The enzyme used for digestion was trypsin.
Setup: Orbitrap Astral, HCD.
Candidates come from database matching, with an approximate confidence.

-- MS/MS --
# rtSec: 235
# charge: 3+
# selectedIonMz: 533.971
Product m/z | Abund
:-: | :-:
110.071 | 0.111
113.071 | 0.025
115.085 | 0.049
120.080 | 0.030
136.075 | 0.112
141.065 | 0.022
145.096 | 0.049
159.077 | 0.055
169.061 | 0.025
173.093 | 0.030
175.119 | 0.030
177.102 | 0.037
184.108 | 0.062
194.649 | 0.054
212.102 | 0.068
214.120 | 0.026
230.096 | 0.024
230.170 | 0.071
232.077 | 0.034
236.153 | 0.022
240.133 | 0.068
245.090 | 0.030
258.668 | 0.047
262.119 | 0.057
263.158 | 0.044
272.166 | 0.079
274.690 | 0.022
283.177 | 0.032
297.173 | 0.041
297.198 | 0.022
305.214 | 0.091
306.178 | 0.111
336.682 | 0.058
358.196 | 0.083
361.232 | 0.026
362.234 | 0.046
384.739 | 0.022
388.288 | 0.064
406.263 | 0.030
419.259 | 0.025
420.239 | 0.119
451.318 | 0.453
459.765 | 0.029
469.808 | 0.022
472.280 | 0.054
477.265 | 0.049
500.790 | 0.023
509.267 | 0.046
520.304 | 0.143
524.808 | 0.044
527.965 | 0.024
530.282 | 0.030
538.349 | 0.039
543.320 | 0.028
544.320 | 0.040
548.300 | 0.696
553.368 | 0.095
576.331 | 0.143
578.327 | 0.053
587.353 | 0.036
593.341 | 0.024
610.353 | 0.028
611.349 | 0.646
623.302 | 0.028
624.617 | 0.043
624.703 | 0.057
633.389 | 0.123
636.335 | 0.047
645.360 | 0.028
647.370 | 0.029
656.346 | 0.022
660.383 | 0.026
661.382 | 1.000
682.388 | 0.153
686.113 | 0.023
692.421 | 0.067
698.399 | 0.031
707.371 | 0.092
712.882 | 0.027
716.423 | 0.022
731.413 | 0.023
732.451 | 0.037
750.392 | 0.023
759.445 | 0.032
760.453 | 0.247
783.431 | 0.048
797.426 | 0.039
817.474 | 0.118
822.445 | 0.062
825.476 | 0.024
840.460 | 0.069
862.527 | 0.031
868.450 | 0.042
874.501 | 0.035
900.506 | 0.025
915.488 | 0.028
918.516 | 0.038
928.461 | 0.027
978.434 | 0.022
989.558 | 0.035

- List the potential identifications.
  [TMTpro]-DGALVGTAC[Carbamidomethyl]K[TMTpro] [confident, 99%]

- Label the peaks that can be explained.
  m/z 661.382: b4
m/z 548.300: b3
m/z 611.349: y2
m/z 451.318: y1
m/z 760.453: b5
m/z 682.388: y3
m/z 520.304: a3
m/z 633.389: a4
m/z 420.239: b1
m/z 817.474: b6
m/z 306.178: y2++
m/z 305.214: cleaved tag
m/z 840.460: y5
m/z 822.445: y5-H2O
m/z 159.077: int(GT)
m/z 145.096: int(TA-CO)
m/z 477.265: b2
m/z 783.431: y4
m/z 918.516: b7
m/z 989.558: b8
m/z 232.077: int(AC[Carbamidomethyl])
m/z 530.282: b3-H2O
m/z 173.093: int(TA)
m/z 900.506: b7-H2O
m/z 593.341: y2-H2O
m/z 527.965: prec-H2O+++
m/z 141.065: int(GT-H2O)

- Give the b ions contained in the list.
  b1, b2, b3, b4, b5, b6, b7 and b8.

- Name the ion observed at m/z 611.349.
  m/z 611.349 is identified as y2, representing the last 2 residues (CK), charge 1+.